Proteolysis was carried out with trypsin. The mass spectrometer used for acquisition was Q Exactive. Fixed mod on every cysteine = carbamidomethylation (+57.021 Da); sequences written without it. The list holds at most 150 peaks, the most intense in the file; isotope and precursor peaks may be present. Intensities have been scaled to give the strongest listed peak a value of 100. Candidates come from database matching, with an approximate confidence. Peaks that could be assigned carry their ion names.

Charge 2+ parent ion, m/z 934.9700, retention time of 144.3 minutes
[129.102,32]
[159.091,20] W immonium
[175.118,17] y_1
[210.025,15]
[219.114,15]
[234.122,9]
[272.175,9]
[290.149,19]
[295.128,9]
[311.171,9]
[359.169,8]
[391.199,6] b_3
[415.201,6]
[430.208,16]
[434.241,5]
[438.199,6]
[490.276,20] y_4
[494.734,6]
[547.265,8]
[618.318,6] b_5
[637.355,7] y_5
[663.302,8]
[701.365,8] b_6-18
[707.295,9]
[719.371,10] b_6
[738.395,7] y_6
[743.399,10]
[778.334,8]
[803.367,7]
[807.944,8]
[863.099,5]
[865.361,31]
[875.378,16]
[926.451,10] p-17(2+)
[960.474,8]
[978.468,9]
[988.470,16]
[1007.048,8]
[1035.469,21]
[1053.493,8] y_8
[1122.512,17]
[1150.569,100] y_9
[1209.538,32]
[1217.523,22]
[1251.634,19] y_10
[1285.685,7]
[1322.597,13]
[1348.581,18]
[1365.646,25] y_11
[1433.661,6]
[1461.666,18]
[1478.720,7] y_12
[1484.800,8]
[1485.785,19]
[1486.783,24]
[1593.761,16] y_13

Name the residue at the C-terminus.
Arginine (R)

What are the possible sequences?
KFDLNTPWETFPAFR (confidence 0.99)

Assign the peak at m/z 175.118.
m/z 175.118 is assigned as y_1, that is, the last residue (R), charge 1+.

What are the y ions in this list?
y1, y4, y5, y6, y8, y9, y10, y11, y12 and y13.

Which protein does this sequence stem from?
NADH dehydrogenase [ubiquinone] iron-sulfur protein 3, mitochondrial (nuo-2, Q86NC2), residues 229 to 243.